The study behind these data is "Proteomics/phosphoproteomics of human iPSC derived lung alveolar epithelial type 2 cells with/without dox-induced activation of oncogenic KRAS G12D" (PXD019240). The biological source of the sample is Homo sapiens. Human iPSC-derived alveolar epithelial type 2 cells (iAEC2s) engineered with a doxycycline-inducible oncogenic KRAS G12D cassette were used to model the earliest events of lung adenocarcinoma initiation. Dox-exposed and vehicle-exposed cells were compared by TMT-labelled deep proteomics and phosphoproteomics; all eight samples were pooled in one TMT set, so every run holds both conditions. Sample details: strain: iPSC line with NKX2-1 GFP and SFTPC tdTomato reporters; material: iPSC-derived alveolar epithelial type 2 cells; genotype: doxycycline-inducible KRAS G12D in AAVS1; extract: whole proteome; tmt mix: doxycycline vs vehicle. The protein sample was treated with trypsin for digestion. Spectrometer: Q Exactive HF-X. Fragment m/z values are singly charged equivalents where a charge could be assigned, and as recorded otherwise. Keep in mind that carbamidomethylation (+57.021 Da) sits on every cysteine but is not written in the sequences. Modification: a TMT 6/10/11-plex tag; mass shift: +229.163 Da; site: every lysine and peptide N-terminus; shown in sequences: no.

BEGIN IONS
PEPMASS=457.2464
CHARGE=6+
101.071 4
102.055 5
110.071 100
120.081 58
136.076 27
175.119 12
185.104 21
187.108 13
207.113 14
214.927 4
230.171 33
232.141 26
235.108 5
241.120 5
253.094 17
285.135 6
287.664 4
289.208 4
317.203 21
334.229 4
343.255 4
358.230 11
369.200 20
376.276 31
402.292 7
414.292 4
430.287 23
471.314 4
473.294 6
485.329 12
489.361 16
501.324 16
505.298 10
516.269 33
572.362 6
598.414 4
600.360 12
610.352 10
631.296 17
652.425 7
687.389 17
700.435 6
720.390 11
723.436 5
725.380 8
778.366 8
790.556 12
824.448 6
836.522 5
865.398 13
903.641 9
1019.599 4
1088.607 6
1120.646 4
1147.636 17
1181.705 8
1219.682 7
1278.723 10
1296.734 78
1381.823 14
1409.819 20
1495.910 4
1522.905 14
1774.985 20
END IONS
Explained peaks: {"175.119": "y1 +R", "232.141": "y2 +G", "369.200": "y3 +H", "185.104": "y3²⁺", "516.269": "y4 +F", "631.296": "y5 +D", "778.366": "y6 +F", "865.398": "y7 +S", "317.203": "b1 +S", "430.287": "b2 +I", "501.324": "b3 +A", "572.362": "b4 +A", "687.389": "b5 +D", "824.448": "b6 +H", "1181.705": "b7 +K", "1296.734": "b8 +D", "1409.819": "b9 +L", "1522.905": "b10 +I", "1774.985": "b12 +HD", "1278.723": "b8-H2O", "289.208": "a1", "402.292": "a2", "1381.823": "a9", "187.108": "internal VS", "207.113": "internal SF-CO", "235.108": "internal SF", "253.094": "internal DH", "285.135": "internal FH", "473.294": "internal KD", "610.352": "internal DHK", "723.436": "internal HKDL", "725.380": "internal DHKD", "110.071": "immonium H", "120.081": "immonium F", "230.171": "intact tag"}
Peptide call: SIAADHKDLIHDVSFDFHGR
Chance of being right: 0.99
Elemental formula: C117[13C]8H190N32[15N]2O35
Error: +0.2 ppm
Bonds covered: 18 of 19
Organism: Homo sapiens
Measured neutral mass: 2737.435 Da
Order not shown by the fragments: H11-D12